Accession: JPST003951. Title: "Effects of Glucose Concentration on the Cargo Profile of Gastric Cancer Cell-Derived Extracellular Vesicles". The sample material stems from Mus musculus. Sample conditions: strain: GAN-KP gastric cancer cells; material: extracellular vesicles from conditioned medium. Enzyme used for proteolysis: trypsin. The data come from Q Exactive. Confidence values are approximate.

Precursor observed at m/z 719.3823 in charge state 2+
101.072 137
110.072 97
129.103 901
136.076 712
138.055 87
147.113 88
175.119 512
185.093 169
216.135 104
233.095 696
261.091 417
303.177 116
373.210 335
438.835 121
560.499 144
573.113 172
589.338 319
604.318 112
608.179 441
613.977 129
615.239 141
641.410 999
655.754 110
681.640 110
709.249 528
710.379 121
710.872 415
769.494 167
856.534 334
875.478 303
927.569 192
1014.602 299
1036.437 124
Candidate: EMYSASKPLKGAR
Confidence: 99%
Also possible: -
Mods: none
Calculated mass: 1436.7446 Da
Error: +3.8 ppm
Bond coverage: 8 of 12
Measured neutral mass: 1436.750 Da
Order taken from the database: E1-M2, P8-K10, G11-A12
Explained peaks:
641.410 → y_6
136.076 → imm(Y)
233.095 → a_2
175.119 → y_1
261.091 → b_2
710.872 → p-NH3++
856.534 → y_8
589.338 → y_11++
1014.602 → y_10
927.569 → y_9
769.494 → y_7
710.379 → p-H2O++
303.177 → y_3
216.135 → internal SK